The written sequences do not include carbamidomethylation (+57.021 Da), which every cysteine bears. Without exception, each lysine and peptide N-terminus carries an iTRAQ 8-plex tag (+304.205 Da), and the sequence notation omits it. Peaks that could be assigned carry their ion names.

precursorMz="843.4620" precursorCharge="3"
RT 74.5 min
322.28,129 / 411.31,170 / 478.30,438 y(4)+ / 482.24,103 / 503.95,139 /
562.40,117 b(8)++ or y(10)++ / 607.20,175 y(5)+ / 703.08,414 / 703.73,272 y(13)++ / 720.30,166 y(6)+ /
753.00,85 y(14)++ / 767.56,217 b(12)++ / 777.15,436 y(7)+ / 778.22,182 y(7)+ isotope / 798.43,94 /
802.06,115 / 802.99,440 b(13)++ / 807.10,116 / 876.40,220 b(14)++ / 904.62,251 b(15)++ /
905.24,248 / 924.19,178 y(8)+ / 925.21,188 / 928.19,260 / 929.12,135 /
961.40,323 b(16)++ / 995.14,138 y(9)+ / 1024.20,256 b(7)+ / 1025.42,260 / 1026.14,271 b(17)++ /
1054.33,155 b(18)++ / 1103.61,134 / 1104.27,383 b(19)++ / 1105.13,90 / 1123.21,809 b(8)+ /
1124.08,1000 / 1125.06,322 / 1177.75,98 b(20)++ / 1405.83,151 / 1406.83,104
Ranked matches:
1. AVFSDSLVPALEAFGLEGVFR: 99%
Modified residues: only the fixed ones
Chemical formula: C111[13C]7H182N27[15N]O33
Theoretical neutral mass: 2527.3629 Da
Share of listed intensity explained: 57%
Bonds covered: 11 of 20
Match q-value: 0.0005

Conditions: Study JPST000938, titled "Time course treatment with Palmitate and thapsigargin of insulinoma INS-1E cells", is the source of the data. The biological material was derived from Rattus rattus. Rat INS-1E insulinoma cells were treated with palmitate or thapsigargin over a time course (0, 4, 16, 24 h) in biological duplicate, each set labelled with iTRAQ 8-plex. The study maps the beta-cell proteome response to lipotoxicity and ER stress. Experimental condition: material: INS-1E insulinoma cells; strain: INS-1E. Enzymatic digestion was performed using trypsin. Acquisition: CID on LTQ Orbitrap Velos. Fragment m/z values are accurate only to about 0.5.